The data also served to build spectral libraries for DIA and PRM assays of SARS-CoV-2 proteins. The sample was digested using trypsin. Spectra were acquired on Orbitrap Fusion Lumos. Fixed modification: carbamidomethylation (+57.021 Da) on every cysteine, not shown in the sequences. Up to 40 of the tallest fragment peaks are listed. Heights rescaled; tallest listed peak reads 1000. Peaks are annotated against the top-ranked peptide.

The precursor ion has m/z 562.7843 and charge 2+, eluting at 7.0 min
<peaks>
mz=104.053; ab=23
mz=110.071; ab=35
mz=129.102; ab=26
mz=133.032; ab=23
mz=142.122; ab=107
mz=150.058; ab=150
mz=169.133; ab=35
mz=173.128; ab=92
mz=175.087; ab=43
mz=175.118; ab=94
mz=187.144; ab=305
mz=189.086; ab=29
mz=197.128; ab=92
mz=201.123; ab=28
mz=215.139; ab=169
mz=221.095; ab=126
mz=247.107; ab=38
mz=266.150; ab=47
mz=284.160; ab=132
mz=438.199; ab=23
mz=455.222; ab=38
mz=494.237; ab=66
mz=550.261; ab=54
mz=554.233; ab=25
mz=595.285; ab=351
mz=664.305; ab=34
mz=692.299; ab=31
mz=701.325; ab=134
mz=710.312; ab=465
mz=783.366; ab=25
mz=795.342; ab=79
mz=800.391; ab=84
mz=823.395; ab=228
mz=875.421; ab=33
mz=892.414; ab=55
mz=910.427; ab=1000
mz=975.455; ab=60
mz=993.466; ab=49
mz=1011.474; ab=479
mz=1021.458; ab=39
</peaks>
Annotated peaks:
* 104.053 = immonium M
* 173.128 = internal SL-CO
* 175.118 = y1
* 187.144 = a2
* 189.086 = internal TS
* 197.128 = b2-H2O
* 201.123 = internal SL
* 215.139 = b2
* 284.160 = b3-H2O
* 494.237 = y4
* 595.285 = y5
* 692.299 = y6-H2O
* 710.312 = y6
* 823.395 = y7
* 892.414 = y8-H2O
* 910.427 = y8
* 993.466 = y9-H2O
* 1011.474 = y9
Proposed sequence: ITSLDTSTMR - 99%
Chemical formula: C45H81N13O18S
Mass error: -0.2 ppm
Matched intensity: 75%
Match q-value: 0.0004